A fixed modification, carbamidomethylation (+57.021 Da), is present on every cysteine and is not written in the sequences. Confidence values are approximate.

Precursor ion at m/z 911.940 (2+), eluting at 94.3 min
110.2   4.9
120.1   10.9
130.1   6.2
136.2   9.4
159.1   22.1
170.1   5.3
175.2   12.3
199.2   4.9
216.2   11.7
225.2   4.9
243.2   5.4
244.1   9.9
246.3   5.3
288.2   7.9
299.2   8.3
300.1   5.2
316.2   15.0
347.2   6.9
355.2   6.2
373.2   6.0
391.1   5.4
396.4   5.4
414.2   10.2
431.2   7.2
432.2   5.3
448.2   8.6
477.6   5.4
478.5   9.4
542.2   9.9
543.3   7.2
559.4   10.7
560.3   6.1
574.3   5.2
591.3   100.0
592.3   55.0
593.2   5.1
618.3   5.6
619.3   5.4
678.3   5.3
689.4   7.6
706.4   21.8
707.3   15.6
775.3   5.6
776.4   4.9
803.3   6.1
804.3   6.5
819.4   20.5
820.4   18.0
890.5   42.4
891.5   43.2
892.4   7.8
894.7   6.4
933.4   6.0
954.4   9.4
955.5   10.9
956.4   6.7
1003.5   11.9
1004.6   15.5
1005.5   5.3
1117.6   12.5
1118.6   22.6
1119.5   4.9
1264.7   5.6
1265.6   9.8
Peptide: WEDQFNLALDPFTAR [99%]
Modified residues: none; Formula: C84H119N21O25; Calculated monoisotopic mass: 1821.8686 Da; Matched intensity: 46%; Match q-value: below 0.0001; Neutral mass: 1821.865 Da
Peak labels: F immonium (120.1) | y(1) (175.2) | y(2) (246.3) | a(2) (288.2) | b(2) (316.2) | y(3) (347.2) | b(3)-NH3 (414.2) | b(3) (431.2) | b(4)-NH3 (542.2) | b(4) or y(10) 2+ (559.4) | y(5)-NH3 (574.3) | y(5) (591.3) | a(5) (678.3) | y(6) or b(5) (706.4) | b(6)-NH3 (803.3) | y(7) (819.4) | y(8) (890.5) | b(7) (933.4) | y(9) (1003.5) | b(8) (1004.6) | b(8) isotope (1005.5) | b(9) or y(10) (1117.6) | y(11) (1264.7)

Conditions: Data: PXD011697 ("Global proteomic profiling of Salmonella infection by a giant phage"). Experimental condition: organism: Salmonella enterica serovar Typhimurium; material: cells; medium: M9CA medium with glucose. Proteolysis: trypsin. Instrument = Orbitrap Fusion Lumos. MS2 resolution: low (0.5 m/z tolerance).